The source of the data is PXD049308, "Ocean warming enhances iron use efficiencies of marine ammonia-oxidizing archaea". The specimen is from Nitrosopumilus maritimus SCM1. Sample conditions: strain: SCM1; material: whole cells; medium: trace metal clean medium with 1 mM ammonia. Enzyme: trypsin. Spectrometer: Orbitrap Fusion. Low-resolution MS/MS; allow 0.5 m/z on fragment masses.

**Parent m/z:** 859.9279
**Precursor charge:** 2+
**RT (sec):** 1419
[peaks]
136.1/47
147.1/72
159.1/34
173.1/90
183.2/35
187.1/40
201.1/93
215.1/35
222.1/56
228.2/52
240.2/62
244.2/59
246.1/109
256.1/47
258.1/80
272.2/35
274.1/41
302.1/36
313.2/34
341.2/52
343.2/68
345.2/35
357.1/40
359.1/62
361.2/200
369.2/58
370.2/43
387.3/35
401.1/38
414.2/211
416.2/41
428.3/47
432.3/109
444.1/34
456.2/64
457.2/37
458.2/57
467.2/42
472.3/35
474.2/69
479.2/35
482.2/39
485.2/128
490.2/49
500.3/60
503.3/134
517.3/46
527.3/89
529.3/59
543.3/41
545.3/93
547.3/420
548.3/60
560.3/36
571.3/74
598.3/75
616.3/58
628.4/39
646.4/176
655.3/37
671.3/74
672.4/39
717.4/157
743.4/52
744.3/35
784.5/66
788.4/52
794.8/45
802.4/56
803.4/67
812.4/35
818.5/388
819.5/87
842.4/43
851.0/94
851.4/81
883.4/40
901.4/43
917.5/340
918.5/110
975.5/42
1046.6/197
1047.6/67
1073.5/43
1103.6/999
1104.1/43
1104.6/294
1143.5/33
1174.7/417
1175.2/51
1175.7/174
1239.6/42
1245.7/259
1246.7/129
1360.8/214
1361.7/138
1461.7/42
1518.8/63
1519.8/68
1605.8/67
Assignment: ISGTDAAGEVTAVGEDVK (confidence 99%)
Mods: none; Formula: C71H119N19O30; Share of listed intensity explained: 69%; Cleavages seen: 17 of 17; Taxon: Nitrosopumilus maritimus; Measured neutral mass: 1717.841 Da; Residues the ladder does not order: none
Fragment annotation:
- 147.1: y_1+
- 173.1: a_2+
- 183.2: b_2-H2O+
- 201.1: b_2+
- 228.2: y_2-H2O+
- 240.2: b_3-H2O+
- 246.1: y_2+
- 258.1: b_3+
- 341.2: b_4-H2O+
- 343.2: y_3-H2O+
- 359.1: b_4+
- 361.2: y_3+
- 456.2: b_5-H2O+
- 472.3: y_4-H2O+
- 474.2: b_5+
- 490.2: y_4+
- 517.3: a_6+
- 527.3: b_6-H2O+
- 529.3: y_5-H2O+
- 545.3: b_6+
- 547.3: y_5+
- 548.3: y_5+ isotope
- 598.3: b_7-H2O+
- 616.3: b_7+
- 628.4: y_6-H2O+
- 646.4: y_6+
- 655.3: b_8-H2O+
- 717.4: y_7+
- 784.5: b_9-H2O+
- 802.4: b_9+
- 803.4: y_17++
- 818.5: y_8+
- 819.5: y_8+ isotope
- 851.0: precursor-H2O++
- 883.4: b_10-H2O+
- 901.4: b_10+
- 917.5: y_9+
- 918.5: y_9+ isotope
- 1046.6: y_10+
- 1047.6: y_10+ isotope
- 1073.5: b_12+
- 1103.6: y_11+
- 1174.7: y_12+
- 1245.7: y_13+
- 1246.7: y_13+ isotope
- 1360.8: y_14+
- 1361.7: y_14+ isotope
- 1461.7: y_15+
- 1518.8: y_16+
- 1519.8: y_16+ isotope
- 1605.8: y_17+